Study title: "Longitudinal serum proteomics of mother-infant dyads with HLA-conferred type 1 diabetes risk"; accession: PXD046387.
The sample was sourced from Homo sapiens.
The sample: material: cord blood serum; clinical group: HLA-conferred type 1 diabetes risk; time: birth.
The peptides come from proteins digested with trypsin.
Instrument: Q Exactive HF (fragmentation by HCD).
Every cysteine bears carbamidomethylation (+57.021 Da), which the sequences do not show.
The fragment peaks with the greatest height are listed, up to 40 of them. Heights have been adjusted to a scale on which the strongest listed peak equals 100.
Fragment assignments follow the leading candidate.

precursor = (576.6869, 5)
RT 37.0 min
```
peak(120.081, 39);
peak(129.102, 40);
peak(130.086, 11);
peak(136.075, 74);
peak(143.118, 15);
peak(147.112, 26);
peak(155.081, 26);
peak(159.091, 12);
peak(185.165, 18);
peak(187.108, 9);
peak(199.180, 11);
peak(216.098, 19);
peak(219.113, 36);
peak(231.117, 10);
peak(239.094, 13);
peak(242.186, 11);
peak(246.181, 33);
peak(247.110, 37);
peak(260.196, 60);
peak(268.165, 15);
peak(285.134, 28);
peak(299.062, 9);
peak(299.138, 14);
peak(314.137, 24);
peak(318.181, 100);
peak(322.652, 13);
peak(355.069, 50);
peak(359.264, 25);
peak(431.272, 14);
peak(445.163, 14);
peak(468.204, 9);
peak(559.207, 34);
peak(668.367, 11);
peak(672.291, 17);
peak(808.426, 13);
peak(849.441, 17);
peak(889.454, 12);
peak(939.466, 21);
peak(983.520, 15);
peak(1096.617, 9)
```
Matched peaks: imm(F) = 120.08, y(1)-H2O = 129.10, y(1)-NH3 = 130.09, imm(Y) = 136.08, y(1) = 147.11, y(2) = 246.18, IPG internal = 268.17, b(2) = 285.13, b(3) = 445.16, b(4) = 559.21, b(5) = 672.29, y(14)(2+) = 889.45, y(8) = 983.52
Top hit: FHCNIPGLYYFAYHITVYMKDVK
Posterior probability: 90%
Molecular formula: C138H195N31O33S2
Monoisotopic mass: 2878.3975 Da
Precursor error: +0.2 ppm
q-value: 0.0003
From protein: Adiponectin (ADIPOQ, Q15848)
Location: 150-172
Order taken from the database: F1-H2, P6-Y9, Y10-I15, T16-D21